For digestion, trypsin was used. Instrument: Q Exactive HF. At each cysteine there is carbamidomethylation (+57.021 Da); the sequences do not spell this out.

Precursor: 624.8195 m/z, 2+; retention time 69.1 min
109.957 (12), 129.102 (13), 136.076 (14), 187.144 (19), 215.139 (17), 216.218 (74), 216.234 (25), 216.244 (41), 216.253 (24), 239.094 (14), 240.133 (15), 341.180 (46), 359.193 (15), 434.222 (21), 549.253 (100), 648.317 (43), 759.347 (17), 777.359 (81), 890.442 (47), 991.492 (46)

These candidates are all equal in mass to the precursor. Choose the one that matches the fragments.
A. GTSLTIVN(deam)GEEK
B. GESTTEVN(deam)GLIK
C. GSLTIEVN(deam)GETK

Candidate C, GSLTIEVN(deam)GETK.

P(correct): 0.99
Fragment matches: 434.222 y4, 549.253 y5, 648.317 y6, 777.359 y7, 890.442 y8, 991.492 y9, 359.193 b4, 129.102 y1-H2O, 759.347 y7-H2O, 240.133 b3-H2O, 341.180 b4-H2O, 187.144 internal LT-CO, 215.139 internal LT